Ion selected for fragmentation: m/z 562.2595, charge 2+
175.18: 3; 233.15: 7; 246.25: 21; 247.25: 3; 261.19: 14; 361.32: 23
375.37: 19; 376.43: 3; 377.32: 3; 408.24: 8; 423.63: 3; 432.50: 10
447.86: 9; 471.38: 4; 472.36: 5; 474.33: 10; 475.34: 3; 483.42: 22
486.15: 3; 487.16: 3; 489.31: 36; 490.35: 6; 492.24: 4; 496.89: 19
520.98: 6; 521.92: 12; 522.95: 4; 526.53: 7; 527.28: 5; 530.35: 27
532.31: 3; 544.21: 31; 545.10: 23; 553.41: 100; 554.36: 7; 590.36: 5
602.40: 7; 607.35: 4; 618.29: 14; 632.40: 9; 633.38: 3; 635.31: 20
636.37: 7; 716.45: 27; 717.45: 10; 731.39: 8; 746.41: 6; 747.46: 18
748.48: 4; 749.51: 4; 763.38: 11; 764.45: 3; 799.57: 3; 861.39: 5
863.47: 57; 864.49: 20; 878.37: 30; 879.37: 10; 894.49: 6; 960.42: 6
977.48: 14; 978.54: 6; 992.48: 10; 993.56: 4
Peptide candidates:
- MEM(ox)NIQDVK, probability 99%
PTMs: oxidation on M3; Error: -0.4 ppm; Explained intensity: 66%
Assignments: a2 233.15, y2 246.25, b2 261.19, y3 361.32, b3 408.24, y7(2+) 432.50, y4-18 471.38, y4-17 472.36, y4 489.31, y4 M+1 490.35, y8(2+) 496.89, p-18(2+) 553.41, y5 602.40, a5 607.35, b5-17 618.29, b5 635.31, b5 M+1 636.37, y6 716.45, y6 M+1 717.45, b6-17 746.41, b6 763.38, b6 M+1 764.45, b7-17 861.39, y7 863.47, y7 M+1 864.49, b7 878.37, b7 M+1 879.37, b8-17 960.42, b8 977.48, b8 M+1 978.54, y8 992.48, y8 M+1 993.56

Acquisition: Species in the dataset: Bathymodiolus thermophilus and Bathymodiolus azoricus. Recorded for this sample: material: gill tissue. Cleavage enzyme: trypsin. Fragment masses are of low resolution, good to about 0.5 m/z.